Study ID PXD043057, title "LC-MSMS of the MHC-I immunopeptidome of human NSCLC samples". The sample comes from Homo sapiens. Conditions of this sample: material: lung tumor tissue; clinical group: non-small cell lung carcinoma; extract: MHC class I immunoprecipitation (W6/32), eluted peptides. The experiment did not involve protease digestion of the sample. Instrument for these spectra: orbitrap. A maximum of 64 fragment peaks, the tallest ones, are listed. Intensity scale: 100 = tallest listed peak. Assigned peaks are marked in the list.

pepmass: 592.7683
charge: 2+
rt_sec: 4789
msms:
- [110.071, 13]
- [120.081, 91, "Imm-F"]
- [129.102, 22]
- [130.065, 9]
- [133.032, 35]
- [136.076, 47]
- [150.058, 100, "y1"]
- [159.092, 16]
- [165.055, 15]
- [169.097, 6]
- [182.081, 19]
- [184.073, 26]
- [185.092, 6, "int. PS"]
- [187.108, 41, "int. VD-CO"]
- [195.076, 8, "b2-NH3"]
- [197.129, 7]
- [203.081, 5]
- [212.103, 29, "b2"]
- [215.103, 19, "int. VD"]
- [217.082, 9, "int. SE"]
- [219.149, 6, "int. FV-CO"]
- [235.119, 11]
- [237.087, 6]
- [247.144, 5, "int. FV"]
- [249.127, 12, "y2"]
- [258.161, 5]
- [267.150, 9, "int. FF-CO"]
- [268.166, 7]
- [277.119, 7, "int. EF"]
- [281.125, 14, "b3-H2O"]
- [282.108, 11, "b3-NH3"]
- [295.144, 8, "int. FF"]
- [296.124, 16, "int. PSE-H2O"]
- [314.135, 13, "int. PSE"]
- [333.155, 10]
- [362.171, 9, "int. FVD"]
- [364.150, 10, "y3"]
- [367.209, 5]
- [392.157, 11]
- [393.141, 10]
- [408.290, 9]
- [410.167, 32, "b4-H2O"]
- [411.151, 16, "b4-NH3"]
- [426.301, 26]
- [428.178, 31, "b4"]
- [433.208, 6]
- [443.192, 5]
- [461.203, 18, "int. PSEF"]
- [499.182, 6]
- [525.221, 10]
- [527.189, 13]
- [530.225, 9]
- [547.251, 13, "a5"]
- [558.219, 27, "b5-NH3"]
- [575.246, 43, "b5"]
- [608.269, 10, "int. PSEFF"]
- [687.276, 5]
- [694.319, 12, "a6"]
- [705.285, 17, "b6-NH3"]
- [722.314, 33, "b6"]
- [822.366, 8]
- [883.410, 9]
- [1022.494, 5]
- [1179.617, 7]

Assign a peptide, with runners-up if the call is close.
NPSEFFVDVM, near certain

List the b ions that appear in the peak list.
b2, b4, b5 and b6.